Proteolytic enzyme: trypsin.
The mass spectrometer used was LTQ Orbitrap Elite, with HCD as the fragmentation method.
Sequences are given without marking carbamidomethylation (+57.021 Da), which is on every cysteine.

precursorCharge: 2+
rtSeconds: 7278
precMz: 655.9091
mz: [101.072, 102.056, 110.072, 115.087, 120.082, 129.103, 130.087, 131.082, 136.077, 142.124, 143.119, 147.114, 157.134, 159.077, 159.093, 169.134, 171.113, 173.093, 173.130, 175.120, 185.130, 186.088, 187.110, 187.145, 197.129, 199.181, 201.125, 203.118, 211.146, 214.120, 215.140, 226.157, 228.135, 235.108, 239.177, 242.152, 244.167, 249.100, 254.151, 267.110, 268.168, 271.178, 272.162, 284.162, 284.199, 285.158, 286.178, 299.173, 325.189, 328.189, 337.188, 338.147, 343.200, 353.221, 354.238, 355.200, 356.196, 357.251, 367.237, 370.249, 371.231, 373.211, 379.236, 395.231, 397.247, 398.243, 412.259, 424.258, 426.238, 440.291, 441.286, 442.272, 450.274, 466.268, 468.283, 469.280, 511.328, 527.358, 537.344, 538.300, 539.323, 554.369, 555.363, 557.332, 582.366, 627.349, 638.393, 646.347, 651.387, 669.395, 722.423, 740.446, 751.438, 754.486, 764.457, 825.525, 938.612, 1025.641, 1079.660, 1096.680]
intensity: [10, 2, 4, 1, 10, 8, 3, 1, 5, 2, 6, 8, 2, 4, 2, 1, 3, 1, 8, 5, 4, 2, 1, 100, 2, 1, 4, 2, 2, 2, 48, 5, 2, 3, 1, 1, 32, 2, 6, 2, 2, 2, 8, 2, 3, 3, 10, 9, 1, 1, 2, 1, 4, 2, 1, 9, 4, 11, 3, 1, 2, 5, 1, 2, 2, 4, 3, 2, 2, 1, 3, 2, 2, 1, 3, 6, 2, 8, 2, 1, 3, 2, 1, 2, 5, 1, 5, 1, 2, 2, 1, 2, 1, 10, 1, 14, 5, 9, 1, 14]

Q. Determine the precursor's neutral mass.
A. By the relation M = (m/z − 1.00728) × 2, M is 1309.804 Da.

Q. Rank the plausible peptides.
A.
1. TLASLAVQGLLPK (99%)

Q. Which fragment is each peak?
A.
- y1, 147.114
- y2, 244.167
- y3, 357.251
- y5, 527.358
- y7, 754.486
- y8, 825.525
- y9, 938.612
- y10, 1025.641
- y11, 1096.680
- b2, 215.140
- b3, 286.178
- b4, 373.211
- b6, 557.332
- y1-H2O, 129.103
- y1-NH3, 130.087
- y2-H2O, 226.157
- y11-NH3, 1079.660
- b2-H2O, 197.129
- b3-H2O, 268.168
- b4-H2O, 355.200
- b5-H2O, 468.283
- b6-H2O, 539.323
- b7-H2O, 638.393
- a2, 187.145
- AS-CO internal, 131.082
- AV-CO internal, 143.119
- LA-CO internal, 157.134
- AS internal, 159.077
- AV internal, 171.113
- SL-CO internal, 173.130
- LA internal, 185.130
- QG internal, 186.088
- SL internal, 201.125
- LP internal, 211.146
- VQ internal, 228.135
- LAS-H2O internal, 254.151
- LAS internal, 272.162
- LAV internal, 284.199
- VQG internal, 285.158
- AVQ internal, 299.173
- ASLA internal, 343.200
- AVQG internal, 356.196
- SLAV internal, 371.231
- VQGL internal, 398.243
- LAVQ internal, 412.259
- Q immonium, 101.072

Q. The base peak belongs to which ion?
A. m/z 187.145 is labelled a2, which refers to the first 2 residues (TL), charge 1+, minus CO.